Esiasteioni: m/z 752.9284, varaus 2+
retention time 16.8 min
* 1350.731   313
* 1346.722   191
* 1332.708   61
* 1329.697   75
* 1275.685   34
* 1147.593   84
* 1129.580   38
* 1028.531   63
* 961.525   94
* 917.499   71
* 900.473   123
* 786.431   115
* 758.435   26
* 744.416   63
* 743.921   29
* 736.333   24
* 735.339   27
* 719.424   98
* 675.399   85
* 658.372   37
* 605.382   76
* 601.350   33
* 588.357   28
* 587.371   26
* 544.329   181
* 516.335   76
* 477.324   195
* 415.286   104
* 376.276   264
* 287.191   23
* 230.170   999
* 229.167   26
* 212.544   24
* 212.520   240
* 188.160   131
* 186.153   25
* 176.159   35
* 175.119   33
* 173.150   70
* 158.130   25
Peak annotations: 376.276 (y1); 477.324 (y2); 605.382 (y3); 719.424 (y4); 961.525 (y7); 1147.593 (y9); 415.286 (b2); 544.329 (b3); 601.350 (b4); 658.372 (b5); 786.431 (b6); 900.473 (b7); 1028.531 (b8); 1129.580 (b9); 587.371 (y3-H2O); 588.357 (y3-NH3); 516.335 (a3); 758.435 (a6); 743.921 (parent-H2O^2+); 744.416 (parent-NH3^2+); 230.170 (tag ion)
Possible sequences:
#1 K[TMT6plex]GEGGQNQTK[TMT6plex] - 0.90
#2 [TMT6plex]-KGEGGQNQTK[TMT6plex] - 0.10
PTMs: a TMT 6/10/11-plex tag on K1 and a TMT 6/10/11-plex tag on K10
Calculated monoisotopic mass: 1503.8411 Da
Bond coverage: 9 of 9
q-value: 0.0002
Protein's organism: Mus musculus
Measured neutral mass: 1503.842 Da
Stretches of unproven order: none

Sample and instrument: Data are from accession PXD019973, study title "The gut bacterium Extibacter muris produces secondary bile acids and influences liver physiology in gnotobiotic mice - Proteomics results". This one is from Mus musculus. Sample details: material: liver. Cleaved with trypsin. Data acquired on Q Exactive HF.